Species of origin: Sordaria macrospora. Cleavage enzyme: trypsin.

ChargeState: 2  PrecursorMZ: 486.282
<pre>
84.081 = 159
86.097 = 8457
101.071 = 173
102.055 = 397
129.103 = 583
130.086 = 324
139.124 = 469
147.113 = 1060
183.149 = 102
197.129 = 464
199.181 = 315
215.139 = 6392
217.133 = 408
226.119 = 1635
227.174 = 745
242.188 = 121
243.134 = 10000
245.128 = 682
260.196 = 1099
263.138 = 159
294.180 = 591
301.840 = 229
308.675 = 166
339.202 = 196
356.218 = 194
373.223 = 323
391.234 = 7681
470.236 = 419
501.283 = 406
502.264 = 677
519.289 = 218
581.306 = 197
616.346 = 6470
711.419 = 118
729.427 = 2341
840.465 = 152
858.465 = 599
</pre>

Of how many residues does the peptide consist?
It has 8 residues.

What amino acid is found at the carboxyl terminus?
K = lysine.

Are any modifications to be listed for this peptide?
No modifications to list.

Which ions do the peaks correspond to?
147.113: y1 +K
260.196: y2 +L
391.234: y3 +M
519.289: y4 +Q
616.346: y5 +P
308.675: y5++
729.427: y6 +I
243.134: b2 +EI
356.218: b3 +I
129.103: y1-H2O
130.086: y1-NH3
373.223: y3-H2O
501.283: y4-H2O
502.264: y4-NH3
102.055: a1
215.139: a2
199.181: internal-II-CO
226.119: internal-PQ
227.174: internal-II
339.202: internal-IPQ
84.081: Imm-K-NH3
86.097: Imm-L/I
101.071: Imm-Q

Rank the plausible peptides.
{"EIIPQMLK": "95%", "IEIPQMLK": "5%"}
The order of two neighbouring residues is in doubt.

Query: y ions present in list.
y1, y2, y3, y4, y5 and y6.

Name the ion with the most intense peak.
Identity of m/z 243.134: b2 - the first 2 residues (EI), charge 1+.